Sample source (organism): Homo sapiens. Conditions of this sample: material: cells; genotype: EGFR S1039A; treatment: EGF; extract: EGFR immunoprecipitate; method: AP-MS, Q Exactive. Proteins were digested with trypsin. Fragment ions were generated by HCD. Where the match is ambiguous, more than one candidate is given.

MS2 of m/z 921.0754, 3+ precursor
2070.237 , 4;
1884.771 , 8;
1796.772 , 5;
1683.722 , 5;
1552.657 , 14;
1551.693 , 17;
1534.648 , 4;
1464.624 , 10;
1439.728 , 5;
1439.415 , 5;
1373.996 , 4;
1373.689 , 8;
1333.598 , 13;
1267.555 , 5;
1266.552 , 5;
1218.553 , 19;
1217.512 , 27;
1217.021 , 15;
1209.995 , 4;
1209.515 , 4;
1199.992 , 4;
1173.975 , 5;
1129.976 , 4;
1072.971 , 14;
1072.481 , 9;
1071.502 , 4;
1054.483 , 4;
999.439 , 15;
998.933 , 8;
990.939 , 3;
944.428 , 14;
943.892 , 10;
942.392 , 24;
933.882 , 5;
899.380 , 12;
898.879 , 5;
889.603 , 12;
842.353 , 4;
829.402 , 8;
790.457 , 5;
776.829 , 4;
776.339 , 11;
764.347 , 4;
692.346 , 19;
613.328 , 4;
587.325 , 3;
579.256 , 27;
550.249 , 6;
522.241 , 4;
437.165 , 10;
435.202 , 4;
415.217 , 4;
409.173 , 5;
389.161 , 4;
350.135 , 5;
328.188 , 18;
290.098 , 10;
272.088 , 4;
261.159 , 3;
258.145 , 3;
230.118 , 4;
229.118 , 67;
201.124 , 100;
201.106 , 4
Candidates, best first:
* DIVSSDFLSNMSMDFQNHLGSC(+57.02)QK with an M+1 precursor (highly likely)
Mods: carbamidomethylation on C22
Monoisotopic mass: 2759.1989 Da
Backbone bonds with an ion: 18 of 23
Source protein: Epidermal growth factor receptor (EGFR, P00533)
Location: 166-189
Taxon: Homo sapiens
Order not fixed by the main ion series: D1-I2, N10-M11, Q16-N17, C22-K24
What each peak is:
* 201.124 = a2
* 229.118 = b2
* 258.145 = y2-NH3
* 261.159 = int(FL)
* 272.088 = int(SSD-H2O)
* 290.098 = int(SSD)
* 328.188 = b3
* 350.135 = int(SDF)
* 415.217 = b4
* 435.202 = y3
* 437.165 = int(SSDF)
* 522.241 = y4
* 579.256 = y5
* 692.346 = y6
* 764.347 = b7
* 776.339 = y13 2+
* 829.402 = y7
* 898.879 = y15 2+
* 899.380 = y15 2+ iso1
* 933.882 = y16-NH3 2+
* 942.392 = y16 2+
* 998.933 = y17 2+
* 999.439 = y17 2+ iso1
* 1054.483 = y9-NH3
* 1071.502 = y9
* 1072.481 = y18 2+
* 1129.976 = y19 2+
* 1217.021 = y21 2+
* 1217.512 = y21 2+ iso1
* 1218.553 = y10
* 1266.552 = y22 2+
* 1333.598 = y11
* 1464.624 = y12
* 1534.648 = y13-NH3
* 1551.693 = y13
* 1796.772 = y15